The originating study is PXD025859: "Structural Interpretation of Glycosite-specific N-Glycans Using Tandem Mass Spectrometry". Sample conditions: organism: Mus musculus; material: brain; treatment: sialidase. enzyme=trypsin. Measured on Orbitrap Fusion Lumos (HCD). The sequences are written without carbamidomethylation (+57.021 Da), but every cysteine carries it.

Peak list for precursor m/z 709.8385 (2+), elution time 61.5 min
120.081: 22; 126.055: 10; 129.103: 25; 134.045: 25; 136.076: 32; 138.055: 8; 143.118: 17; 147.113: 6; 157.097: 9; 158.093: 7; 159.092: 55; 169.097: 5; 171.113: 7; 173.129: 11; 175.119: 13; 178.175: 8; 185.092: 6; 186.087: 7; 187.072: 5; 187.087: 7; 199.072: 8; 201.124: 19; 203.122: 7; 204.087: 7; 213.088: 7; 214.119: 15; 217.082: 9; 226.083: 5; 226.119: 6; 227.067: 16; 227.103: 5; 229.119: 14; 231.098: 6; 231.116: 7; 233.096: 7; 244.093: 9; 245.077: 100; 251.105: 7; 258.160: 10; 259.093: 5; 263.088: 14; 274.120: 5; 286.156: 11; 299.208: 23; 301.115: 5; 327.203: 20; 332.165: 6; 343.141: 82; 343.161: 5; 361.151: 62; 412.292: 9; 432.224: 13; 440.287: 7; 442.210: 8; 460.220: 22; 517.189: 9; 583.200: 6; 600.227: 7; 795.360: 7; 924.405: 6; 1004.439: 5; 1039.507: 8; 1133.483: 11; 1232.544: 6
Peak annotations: y1 (134.045), y2 (263.088), b2 (157.097), b3 (214.119), b4 (327.203), b5 (440.287), y2-H2O (245.077), b11-H2O (1039.507), a2 (129.103), a4 (299.208), a5 (412.292), internal EGN (301.115)
ID: GVGIISEGNETVED (prob. 90%)
Molecular formula: C58H95N15O26 | Calculated mass: 1417.6573 Da | Explained intensity: 29% | Bonds covered: 6 of 13 | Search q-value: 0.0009 | Measured neutral mass: 1417.662 Da | Peptide ends: one end was not made by the enzyme | Order not fixed by the main ion series: G1-V2, S6-V12